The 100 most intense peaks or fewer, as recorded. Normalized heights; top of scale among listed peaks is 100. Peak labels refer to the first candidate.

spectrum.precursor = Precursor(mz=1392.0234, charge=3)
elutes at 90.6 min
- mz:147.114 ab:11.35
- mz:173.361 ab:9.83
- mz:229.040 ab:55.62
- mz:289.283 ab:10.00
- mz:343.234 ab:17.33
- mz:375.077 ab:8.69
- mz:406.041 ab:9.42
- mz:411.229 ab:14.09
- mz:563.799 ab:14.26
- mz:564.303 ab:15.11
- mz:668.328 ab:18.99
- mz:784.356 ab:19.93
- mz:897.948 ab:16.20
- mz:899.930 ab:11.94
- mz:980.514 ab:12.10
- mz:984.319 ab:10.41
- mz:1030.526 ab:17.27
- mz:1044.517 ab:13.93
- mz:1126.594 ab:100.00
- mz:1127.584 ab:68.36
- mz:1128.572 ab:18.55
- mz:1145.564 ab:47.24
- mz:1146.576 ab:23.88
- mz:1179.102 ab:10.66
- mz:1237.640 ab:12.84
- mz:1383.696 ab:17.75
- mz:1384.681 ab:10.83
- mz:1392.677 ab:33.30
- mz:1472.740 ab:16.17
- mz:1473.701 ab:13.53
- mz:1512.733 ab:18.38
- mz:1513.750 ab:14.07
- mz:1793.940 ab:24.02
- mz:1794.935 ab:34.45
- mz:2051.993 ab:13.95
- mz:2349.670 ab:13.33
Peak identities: 147.11: y1; 343.23: y3; 563.80: y11++; 564.30: y11++ M+1; 668.33: int(PLAEEQ); 899.93: b18++; 1044.52: b10; 1126.59: y11; 1145.56: b11; 1146.58: b11 M+1; 1237.64: y12-NH3; 1383.70: y13; 1512.73: y14
Assignment: KPSLC[Carbamidomethyl]QATSATPTEGPGDLLVEQPLAEEQPPC[Carbamidomethyl]GTSLAPVK 60%; alternatively anything else 40%
Measured neutral mass: 4173.048 Da

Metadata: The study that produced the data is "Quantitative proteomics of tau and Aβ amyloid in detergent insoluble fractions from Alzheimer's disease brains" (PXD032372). Sample: Homo sapiens. Sample conditions: material: frontal cortex; clinical group: Alzheimer's disease. Digestion protease: trypsin. MS2 spectra: HCD, acquired on Orbitrap Eclipse.